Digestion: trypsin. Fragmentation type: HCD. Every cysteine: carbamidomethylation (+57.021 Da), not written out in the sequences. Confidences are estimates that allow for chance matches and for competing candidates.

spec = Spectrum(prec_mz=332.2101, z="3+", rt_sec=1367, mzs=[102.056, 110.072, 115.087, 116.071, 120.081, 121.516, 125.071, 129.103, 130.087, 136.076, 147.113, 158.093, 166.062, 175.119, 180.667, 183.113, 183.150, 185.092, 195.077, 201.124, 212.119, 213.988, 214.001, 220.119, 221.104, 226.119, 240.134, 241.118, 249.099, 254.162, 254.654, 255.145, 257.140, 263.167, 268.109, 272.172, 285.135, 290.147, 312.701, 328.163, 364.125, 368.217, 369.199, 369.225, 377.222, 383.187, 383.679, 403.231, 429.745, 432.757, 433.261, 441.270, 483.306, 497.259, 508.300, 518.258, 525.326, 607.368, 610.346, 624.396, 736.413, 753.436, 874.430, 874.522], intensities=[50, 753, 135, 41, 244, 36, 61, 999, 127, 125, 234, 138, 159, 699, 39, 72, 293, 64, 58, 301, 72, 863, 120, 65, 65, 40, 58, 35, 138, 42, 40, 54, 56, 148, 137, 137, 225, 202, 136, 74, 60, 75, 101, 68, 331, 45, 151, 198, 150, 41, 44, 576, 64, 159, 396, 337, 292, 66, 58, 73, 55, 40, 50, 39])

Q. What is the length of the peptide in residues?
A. Length: 8 residues.

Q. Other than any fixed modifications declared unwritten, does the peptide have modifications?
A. Modifications to report: none.

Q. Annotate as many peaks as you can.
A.
* 175.119 = y1 +R
* 272.172 = y2 +P
* 525.326 = y4 +PR
* 263.167 = y4^2
* 624.396 = y5 +V
* 312.701 = y5^2
* 753.436 = y6 +E
* 377.222 = y6^2
* 441.270 = y7^2 +K
* 158.093 = y1-NH3
* 254.162 = y2-H2O
* 255.145 = y2-NH3
* 508.300 = y4-NH3
* 254.654 = y4-NH3^2
* 607.368 = y5-NH3
* 736.413 = y6-NH3
* 368.217 = y6-H2O^2
* 432.757 = y7-NH3^2
* 102.056 = E immonium
* 433.261 = y7-NH3^2 iso1

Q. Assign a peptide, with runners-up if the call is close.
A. IKEVPRPR
Posterior probability: 0.99
Next best: none close

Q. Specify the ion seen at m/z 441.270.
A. The ion y7^2 gives the peak at m/z 441.270; it corresponds to the last 7 residues (KEVPRPR), charge 2+.

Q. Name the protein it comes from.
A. NADPH:adrenodoxin oxidoreductase, mitochondrial (FDXR, P22570, Homo sapiens), residues 266 to 273.

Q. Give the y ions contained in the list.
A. y1, y2, y4, y5, y6 and y7.